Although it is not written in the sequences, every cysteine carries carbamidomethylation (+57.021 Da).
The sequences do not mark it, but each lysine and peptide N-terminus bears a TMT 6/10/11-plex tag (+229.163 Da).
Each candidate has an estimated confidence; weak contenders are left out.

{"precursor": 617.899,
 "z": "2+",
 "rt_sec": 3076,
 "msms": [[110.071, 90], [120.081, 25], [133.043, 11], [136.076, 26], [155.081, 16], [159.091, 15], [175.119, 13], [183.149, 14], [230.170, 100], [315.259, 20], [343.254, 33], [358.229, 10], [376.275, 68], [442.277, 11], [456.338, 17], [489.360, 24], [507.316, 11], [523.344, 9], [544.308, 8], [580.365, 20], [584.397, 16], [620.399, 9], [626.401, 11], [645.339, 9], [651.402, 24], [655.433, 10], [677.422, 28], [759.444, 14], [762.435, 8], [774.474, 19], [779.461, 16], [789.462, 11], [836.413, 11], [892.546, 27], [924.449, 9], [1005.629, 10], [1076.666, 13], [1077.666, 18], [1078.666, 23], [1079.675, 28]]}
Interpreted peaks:
- 376.275: y(1) +K
- 523.344: y(2) +F
- 580.365: y(3) +G
- 651.402: y(4) +A
- 779.461: y(5) +Q
- 892.546: y(6) +L
- 343.254: b(1) +I
- 456.338: b(2) +L
- 584.397: b(3) +Q
- 655.433: b(4) +A
- 762.435: y(5)-NH3
- 315.259: a(1)
- 120.081: imm(F)
- 230.170: whole tag
Candidates, best first:
- ILQAGFK - 99%
PTMs: only the fixed ones
Molecular formula: C53[13C]8H101N11[15N]2O13
Theoretical neutral mass: 1233.7851 Da
Protein: Microtubule-associated protein RP/EB family member 1 (Mapre1, Q61166)
Protein positions: 77-83
Organism: Mus musculus
Measured neutral mass: 1233.783 Da
Order taken from the database: none
Likely interfering peptide: QWYESHYALPLGR, charge 3, m/z 616.99; its peaks: y(1) 175.119, y(4) 442.277, b(2) 544.308, y(6) 626.401, y(7) 789.462, b(4) 836.413

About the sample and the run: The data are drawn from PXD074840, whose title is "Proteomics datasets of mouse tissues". The sample comes from Mus musculus. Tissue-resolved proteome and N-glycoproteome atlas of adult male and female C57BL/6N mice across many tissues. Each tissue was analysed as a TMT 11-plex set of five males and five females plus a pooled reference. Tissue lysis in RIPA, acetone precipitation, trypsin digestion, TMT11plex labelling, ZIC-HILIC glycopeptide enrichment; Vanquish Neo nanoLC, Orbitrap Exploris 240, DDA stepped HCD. Sample conditions: strain: C57BL/6N; sex: male and female mixed in TMT set. The protease here was trypsin. Precursors were fragmented using HCD; instrument: Orbitrap Exploris 240.